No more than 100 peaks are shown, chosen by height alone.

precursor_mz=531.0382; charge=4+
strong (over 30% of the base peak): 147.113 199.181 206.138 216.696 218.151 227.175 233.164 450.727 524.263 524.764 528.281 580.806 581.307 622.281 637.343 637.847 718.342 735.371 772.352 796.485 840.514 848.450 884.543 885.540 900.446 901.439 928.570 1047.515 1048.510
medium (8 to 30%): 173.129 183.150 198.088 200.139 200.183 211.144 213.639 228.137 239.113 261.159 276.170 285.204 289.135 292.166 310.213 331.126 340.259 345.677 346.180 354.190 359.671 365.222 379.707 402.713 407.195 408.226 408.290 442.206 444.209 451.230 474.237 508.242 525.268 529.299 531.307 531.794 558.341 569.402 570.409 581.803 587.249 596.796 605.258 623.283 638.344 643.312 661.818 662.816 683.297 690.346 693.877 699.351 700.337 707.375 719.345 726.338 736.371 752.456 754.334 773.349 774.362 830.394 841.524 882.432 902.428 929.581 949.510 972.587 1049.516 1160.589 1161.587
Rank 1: YKDTNLLILFKEDYFAK
Assignment confidence: 99%
Mods: none | Molecular formula: C102H153N21O28 | Monoisotopic mass: 2120.1194 Da | Error: +2.0 ppm | Matched intensity: 61% | Cleavages seen: 15 of 16 | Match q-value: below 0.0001 | From protein: Lupus La protein homolog (Ssb, P32067) | Species: Mus musculus | Observed mass: 2120.124 Da
Matched peaks:
- y1, 147.113
- internal LL-CO, 199.181
- y2-H2O, 200.139
- internal LL-CO iso1, 200.183
- y2, 218.151
- internal LL, 227.175
- internal LF-CO, 233.164
- internal LF, 261.159
- internal FK, 276.170
- b2, 292.166
- internal DTN, 331.126
- internal LLI, 340.259
- b6-NH3^2, 359.671
- y3, 365.222
- b3, 407.195
- y7-NH3^2, 442.206
- internal DTNL, 444.209
- y7^2, 450.727
- y7^2 iso1, 451.230
- b4, 508.242
- y8^2, 524.263
- y8^2 iso1, 524.764
- y8^2 iso2, 525.268
- y4, 528.281
- b9-NH3^2, 529.299
- y9^2, 580.806
- y9^2 iso1, 581.307
- b5-NH3, 605.258
- b5, 622.281
- b5 iso1, 623.283
- y10^2, 637.343
- y10^2 iso1, 637.847
- y10^2 iso2, 638.344
- y5, 643.312
- y11^2, 693.877
- a6, 707.375
- b6-NH3, 718.342
- b6-NH3 iso1, 719.345
- b6, 735.371
- b6 iso1, 736.371
- y6-H2O, 754.334
- y6, 772.352
- y6 iso1, 773.349
- b7, 848.450
- y7-H2O, 882.432
- y7, 900.446
- y8, 1047.515
- y8 iso1, 1048.510
- y8 iso2, 1049.516
- y9, 1160.589
- y9 iso1, 1161.587

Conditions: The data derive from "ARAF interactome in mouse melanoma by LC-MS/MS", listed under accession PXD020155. Organism(s): Mus musculus. The enzyme used for digestion was trypsin. Spectra from Q Exactive HF-X, fragmentation method HCD.